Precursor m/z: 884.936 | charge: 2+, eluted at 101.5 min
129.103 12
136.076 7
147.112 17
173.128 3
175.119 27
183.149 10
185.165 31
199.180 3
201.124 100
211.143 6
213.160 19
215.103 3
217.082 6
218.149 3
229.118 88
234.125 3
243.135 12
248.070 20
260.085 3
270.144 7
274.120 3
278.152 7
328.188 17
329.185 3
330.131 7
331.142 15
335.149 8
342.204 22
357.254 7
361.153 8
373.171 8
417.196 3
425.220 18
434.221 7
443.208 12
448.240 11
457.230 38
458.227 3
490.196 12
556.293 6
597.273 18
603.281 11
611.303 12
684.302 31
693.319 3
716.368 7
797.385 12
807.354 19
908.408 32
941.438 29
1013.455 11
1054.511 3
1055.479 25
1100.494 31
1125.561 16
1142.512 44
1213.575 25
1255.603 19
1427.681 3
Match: DLIDVLSSELSGDFMK
Assignment confidence: very high
Chemical formula: C77H125N17O28S
Bonds covered: 12 of 15
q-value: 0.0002
Ion assignments: 129.10 (y1-H2O); 147.11 (y1); 185.17 (int(VL-CO)); 201.12 (a2); 213.16 (int(VL)); 215.10 (int(DV)); 217.08 (int(SE)); 229.12 (b2); 243.14 (int(EL)); 278.15 (y2); 328.19 (int(IDV)); 342.20 (b3); 373.17 (int(LSGD)); 417.20 (int(LSSE)); 425.22 (y3); 457.23 (b4); 556.29 (b5); 597.27 (y5); 684.30 (y6); 797.39 (y7); 908.41 (y8-H2O); 1013.46 (y9); 1100.49 (y10); 1213.58 (y11); 1427.68 (y13)

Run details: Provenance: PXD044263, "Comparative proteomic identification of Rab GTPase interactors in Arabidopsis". Source species: Arabidopsis thaliana. Digestion was done with trypsin. Source instrument: Q Exactive.